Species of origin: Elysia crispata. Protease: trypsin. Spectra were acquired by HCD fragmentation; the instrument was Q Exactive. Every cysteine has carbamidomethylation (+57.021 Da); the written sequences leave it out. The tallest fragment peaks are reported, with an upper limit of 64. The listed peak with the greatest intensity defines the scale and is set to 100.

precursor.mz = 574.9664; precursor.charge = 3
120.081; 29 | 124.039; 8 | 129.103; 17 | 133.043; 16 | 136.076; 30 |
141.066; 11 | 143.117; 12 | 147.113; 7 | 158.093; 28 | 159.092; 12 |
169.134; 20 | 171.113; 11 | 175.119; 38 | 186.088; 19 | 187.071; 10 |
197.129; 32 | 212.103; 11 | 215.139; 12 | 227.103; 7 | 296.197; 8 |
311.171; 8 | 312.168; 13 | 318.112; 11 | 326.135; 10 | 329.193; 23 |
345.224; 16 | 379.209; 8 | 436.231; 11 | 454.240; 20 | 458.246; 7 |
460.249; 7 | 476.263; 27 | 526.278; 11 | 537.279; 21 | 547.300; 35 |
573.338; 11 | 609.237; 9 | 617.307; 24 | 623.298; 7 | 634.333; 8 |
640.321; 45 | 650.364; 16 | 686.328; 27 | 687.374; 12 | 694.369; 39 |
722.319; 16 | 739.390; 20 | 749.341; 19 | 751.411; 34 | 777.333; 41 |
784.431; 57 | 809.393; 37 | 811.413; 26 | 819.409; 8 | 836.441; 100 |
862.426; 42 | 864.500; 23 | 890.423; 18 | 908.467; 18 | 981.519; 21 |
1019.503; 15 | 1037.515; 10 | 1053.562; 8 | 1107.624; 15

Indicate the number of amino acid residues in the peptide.
It contains 15 residues.

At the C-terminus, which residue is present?
R (arginine).

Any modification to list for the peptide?
None to report.

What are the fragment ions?
175.119	y1
436.231	y3
537.279	y4
650.364	y5
751.411	y6
864.500	y7
1107.624	y9
186.088	b2
158.093	a2
120.081	immonium F

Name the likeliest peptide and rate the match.
1. NAGEMIDKLTLTFNR: confident, 99%

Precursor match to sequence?
Calculated m/z: 574.9663; error: +0.2 ppm.

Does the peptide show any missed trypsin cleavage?
Number missed: 1, directly after K8.